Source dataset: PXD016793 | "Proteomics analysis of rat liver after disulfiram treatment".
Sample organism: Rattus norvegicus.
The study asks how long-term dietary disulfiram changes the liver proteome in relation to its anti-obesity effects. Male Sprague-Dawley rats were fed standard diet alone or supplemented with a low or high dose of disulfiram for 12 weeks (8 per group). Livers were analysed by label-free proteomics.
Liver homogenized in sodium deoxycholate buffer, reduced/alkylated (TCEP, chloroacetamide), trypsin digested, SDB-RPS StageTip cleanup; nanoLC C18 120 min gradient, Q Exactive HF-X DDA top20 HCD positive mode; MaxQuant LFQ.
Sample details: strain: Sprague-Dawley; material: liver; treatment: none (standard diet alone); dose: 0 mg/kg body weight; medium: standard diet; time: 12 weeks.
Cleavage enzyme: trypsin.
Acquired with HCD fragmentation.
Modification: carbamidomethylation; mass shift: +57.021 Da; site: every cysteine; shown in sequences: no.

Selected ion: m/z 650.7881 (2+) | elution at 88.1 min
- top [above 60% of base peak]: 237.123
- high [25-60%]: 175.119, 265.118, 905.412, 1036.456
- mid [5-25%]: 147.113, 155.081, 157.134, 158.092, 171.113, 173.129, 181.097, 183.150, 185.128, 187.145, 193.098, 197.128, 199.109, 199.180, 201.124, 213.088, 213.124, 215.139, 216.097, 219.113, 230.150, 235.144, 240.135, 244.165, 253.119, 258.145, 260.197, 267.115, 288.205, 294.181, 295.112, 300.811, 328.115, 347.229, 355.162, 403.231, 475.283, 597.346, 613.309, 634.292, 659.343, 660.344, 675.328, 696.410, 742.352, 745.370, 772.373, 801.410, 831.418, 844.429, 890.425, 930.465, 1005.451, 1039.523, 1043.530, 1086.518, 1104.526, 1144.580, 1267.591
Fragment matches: y1 +R at 175.119, y4 +FQY at 613.309, y5 +E at 742.352, y6 +Y at 905.412, y7 +M at 1036.456, b2 +TY at 265.118, y1-NH3 at 158.092, a2 at 237.123
First choice: TYMYEFQYR [almost certain]
Mass error: +1.7 ppm
Share of listed intensity explained: 39%
Cleavages seen: 5 of 8
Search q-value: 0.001
Residues whose order the peaks leave open: T1-Y2, F6-Y8